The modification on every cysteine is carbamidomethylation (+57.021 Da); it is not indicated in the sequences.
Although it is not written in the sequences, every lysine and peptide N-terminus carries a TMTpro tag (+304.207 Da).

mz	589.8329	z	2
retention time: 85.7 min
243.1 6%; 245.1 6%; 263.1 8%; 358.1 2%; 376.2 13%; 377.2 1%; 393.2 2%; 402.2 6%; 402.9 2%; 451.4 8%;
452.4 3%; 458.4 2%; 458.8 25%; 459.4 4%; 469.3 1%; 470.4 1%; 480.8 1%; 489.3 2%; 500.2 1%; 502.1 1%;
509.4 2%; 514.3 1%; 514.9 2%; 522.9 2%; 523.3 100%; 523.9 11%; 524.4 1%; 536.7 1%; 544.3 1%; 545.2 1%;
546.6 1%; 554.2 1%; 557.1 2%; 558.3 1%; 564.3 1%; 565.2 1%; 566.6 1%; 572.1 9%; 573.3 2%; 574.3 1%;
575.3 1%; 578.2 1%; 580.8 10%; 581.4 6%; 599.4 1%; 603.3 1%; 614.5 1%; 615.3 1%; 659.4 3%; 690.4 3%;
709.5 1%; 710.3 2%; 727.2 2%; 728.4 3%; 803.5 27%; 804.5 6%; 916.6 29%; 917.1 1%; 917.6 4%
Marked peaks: 263.1 = y2, 916.6 = b6, 245.1 = y2-H2O, 376.2 = y3 or b1, 803.5 = b5 or y7, 580.8 = p-H2O(2+)
Candidate: ALNSILED, probability 0.99
Mods: only the fixed ones
Formula: C45[13C]7H88N10[15N]2O18
Calculated mass: 1177.6515 Da
Intensity explained: 27%
Backbone bonds with an ion: 1 of 7
Protein match: Nucleolar protein 9 (NOP9, Q86U38)
Location: 629-636
Taxon: Homo sapiens

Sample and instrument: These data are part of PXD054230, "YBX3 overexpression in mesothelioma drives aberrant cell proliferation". Species sampled: Homo sapiens. Enzymatic digestion was performed using trypsin. Fragment spectra were generated by CID and measured on Orbitrap Fusion Lumos. MS2 resolution: low (0.5 m/z tolerance).